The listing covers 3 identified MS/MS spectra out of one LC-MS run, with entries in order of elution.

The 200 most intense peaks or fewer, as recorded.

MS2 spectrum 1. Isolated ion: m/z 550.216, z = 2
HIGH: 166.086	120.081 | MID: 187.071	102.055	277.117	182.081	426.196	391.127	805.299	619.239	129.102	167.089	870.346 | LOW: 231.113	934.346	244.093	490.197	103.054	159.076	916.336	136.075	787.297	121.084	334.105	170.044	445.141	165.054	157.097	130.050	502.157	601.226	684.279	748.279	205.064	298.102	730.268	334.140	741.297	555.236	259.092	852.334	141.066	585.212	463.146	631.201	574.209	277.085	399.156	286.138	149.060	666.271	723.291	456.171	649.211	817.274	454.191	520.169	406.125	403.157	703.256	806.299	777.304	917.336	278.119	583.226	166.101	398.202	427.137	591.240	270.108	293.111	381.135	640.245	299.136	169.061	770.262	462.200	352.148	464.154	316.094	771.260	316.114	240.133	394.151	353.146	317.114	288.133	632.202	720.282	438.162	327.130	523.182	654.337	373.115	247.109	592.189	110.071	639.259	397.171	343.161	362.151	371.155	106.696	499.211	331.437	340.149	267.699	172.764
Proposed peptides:
1. VGEGM[Oxidation]EEGEF (0.95)
Formula: C45H66N10O20S
Monoisotopic mass: 1098.4176 Da
Order not fixed by the main ion series: V1-G2
Peak annotations:
* 102.055 = E immonium
* 120.081 = F immonium
* 121.084 = F immonium iso1
* 129.102 = a2+
* 157.097 = b2+
* 159.076 = int. GE-CO
* 166.086 = y1+
* 167.089 = y1+ iso1
* 169.061 = int. GE-H2O
* 187.071 = int. GE
* 205.064 = int. GM[Oxidation]
* 244.093 = int. GEG
* 259.092 = int. EE
* 277.085 = int. M[Oxidation]E
* 277.117 = y2-H2O+
* 278.119 = y2-H2O+ iso1
* 286.138 = b3+
* 298.102 = int. EEG-H2O
* 316.094 = int. EGM[Oxidation]-H2O
* 316.114 = int. EEG
* 334.105 = int. EGM[Oxidation]
* 334.140 = y3-H2O+
* 343.161 = b4+
* 352.148 = y3+
* 391.127 = int. GEGM[Oxidation]
* 406.125 = int. M[Oxidation]EE
* 426.196 = b5-CH4SO+
* 462.200 = a5+
* 463.146 = int. EGM[Oxidation]E
* 464.154 = int. EGM[Oxidation]E iso1
* 490.197 = b5+
* 555.236 = b6-CH4SO+
* 591.240 = a6+
* 601.226 = b6-H2O+
* 619.239 = b6+
* 684.279 = b7-CH4SO+
* 720.282 = a7+
* 730.268 = b7-H2O+
* 748.279 = b7+
* 777.304 = a8+
* 787.297 = b8-H2O+
* 805.299 = b8+
* 806.299 = b8+ iso1
* 870.346 = b9-CH4SO+
* 916.336 = b9-H2O+
* 917.336 = b9-H2O+ iso1
* 934.346 = b9+

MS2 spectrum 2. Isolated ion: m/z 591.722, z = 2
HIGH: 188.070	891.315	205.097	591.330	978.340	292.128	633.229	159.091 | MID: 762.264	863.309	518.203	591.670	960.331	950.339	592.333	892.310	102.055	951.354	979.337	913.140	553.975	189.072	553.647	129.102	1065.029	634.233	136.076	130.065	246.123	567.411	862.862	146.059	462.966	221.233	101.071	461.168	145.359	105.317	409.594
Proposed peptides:
1. RDMDDEESW (0.95)
Formula: C47H67N13O21S
Monoisotopic mass: 1181.4295 Da
Order not fixed by the main ion series: R1-D4
Peak annotations:
* 102.055 = E immonium
* 159.091 = W immonium
* 205.097 = y1+
* 292.128 = y2+
* 518.203 = b4+
* 633.229 = b5+
* 634.233 = b5+ iso1
* 762.264 = b6+
* 891.315 = b7+
* 960.331 = b8-H2O+
* 978.340 = b8+
* 979.337 = b8+ iso1

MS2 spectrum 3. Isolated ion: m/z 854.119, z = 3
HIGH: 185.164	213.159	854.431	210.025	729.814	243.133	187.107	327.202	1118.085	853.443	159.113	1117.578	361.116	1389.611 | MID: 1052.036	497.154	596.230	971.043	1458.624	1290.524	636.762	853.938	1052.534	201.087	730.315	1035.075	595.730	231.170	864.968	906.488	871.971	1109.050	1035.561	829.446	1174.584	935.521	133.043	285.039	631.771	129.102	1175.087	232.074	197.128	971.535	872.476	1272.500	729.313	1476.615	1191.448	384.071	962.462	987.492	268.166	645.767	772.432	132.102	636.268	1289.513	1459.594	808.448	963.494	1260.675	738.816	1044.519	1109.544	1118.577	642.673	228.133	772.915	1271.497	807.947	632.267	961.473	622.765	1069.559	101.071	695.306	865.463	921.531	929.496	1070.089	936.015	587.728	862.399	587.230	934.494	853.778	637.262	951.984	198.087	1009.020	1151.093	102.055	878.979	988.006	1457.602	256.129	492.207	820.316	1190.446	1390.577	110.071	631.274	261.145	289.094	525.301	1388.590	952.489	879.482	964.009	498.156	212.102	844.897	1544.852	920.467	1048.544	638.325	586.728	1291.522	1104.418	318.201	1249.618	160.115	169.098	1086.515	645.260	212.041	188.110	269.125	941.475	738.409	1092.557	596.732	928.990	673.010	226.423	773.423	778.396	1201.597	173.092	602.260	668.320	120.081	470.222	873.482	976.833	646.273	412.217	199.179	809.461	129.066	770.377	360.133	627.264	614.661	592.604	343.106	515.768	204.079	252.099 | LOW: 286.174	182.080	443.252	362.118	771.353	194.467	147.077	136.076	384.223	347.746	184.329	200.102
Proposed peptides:
1. VINPSGGLISKGHPLGATGLAQC[Carbamidomethyl]AEL (0.90)
Formula: C111H186N32O35S
Monoisotopic mass: 2559.3479 Da
Order not fixed by the main ion series: V1-I2, P4-L8, I9-A17, T18-G19, C23-A24
Peak annotations:
* 101.071 = Q immonium
* 102.055 = E immonium
* 110.071 = H immonium
* 132.102 = y1+
* 133.043 = C(cam) immonium
* 185.164 = a2+
* 213.159 = b2+
* 228.133 = int. GGL
* 243.133 = y2-H2O+
* 261.145 = y2+
* 268.166 = int. PLG
* 327.202 = b3+
* 343.106 = int. C[Carbamidomethyl]AE-H2O
* 360.133 = int. AQC[Carbamidomethyl]
* 361.116 = int. C[Carbamidomethyl]AE
* 362.118 = int. C[Carbamidomethyl]AE iso1
* 412.217 = int. INPS
* 492.207 = y4+
* 525.301 = b11-NH3++
* 602.260 = y5-H2O+
* 738.409 = b8+
* 878.979 = b19++
* 879.482 = b19++ iso1
* 935.521 = b20++
* 936.015 = b20++ iso1
* 962.462 = y9+
* 971.043 = b21++
* 1035.075 = b22++
* 1109.050 = y23-NH3++
* 1109.544 = y23-NH3++ iso1
* 1117.578 = y23++
* 1118.085 = y23++ iso1
* 1118.577 = y23++ iso2
* 1174.584 = y24++
* 1175.087 = y24++ iso1

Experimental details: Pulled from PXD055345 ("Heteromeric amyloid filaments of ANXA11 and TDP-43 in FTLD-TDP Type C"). The analysed material came from Homo sapiens. Proteins were cut into peptides with chymotrypsin. Acquisition: HCD on Q Exactive Plus.